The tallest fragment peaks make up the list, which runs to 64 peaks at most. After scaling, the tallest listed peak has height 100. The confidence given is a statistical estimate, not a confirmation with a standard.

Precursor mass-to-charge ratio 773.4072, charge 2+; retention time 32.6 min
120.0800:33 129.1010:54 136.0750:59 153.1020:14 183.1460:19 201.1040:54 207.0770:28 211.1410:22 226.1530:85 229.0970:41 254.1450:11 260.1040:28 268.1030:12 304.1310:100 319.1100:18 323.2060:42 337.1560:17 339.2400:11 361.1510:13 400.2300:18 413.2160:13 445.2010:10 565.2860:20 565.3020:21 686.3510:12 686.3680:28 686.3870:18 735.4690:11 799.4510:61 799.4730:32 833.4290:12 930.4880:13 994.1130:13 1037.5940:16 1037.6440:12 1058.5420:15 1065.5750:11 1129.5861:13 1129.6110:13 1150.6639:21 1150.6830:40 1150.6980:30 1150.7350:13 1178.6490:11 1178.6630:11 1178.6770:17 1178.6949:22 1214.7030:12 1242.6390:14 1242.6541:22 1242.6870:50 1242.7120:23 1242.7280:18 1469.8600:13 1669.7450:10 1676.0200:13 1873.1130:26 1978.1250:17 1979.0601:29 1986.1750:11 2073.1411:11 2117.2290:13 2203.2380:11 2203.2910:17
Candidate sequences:
#1 RM[Oxidation]ATPLLMQALPMG (0.95)
Mods: oxidation on M2
Elemental formula: C66H116N18O18S3
Mass error: +7.8 ppm
Explained intensity: 24%
Bond coverage: 7 of 13
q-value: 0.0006
Protein: HLA class II histocompatibility antigen gamma chain (CD74, P04233)
Location: 108-121
Residues the ladder does not order: R1-L6, M13-G14
Interpreted peaks: y3 (304.1310), b7 (799.4510), b6 (686.3680), y2 (207.0770), b11 (1242.6541), b10++ (565.3020), b7++ (400.2300), b11-CH4SO (1178.6770), b9 (1058.5420), b10 (1129.5861), b8 (930.4880), internal-ALPM (413.2160), b10-CH4SO (1065.5750)

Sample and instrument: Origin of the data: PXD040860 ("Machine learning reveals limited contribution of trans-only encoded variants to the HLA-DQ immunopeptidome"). organism=Homo sapiens. Experimental condition: run type: fraction series; strain: IHW09023; material: HLA-homozygous B lymphoblastoid cells; medium: RPMI with 15% fetal bovine serum and sodium pyruvate; extract: HLA-DQ-bound peptides (SPVL3 antibody affinity eluate); fraction: RP-HPLC fraction 26. Sample preparation did not include digestion with a protease. MS used: TripleTOF 5600.